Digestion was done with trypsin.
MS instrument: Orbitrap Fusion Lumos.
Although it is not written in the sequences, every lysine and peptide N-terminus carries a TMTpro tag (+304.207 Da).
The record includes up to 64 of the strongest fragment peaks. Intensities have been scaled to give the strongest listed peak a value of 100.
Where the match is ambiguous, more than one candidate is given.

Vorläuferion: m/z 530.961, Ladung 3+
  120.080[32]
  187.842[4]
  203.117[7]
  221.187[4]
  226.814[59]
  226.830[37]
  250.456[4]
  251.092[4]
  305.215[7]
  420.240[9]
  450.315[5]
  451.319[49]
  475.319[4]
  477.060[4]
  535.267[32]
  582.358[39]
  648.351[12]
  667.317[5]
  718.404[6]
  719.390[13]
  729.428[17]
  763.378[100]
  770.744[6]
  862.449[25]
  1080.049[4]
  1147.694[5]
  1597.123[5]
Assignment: N[Deamidated]DIDVFMK
Match confidence: 99%
Elemental formula: C59[13C]14H117N11[15N]4O21S | Intensity explained: 65% | Bond coverage: 7 of 7 | Protein match: Thiol:disulfide interchange protein tlpA (resA, Q6MJ38) | Neutral mass: 1589.861 Da | Stretches of unproven order: none
Matched peaks:
451.319,y1
582.358,y2
729.428,y3
420.240,b1
535.267,b2
648.351,b3
763.378,b4
862.449,b5
120.080,F immonium
305.215,whole tag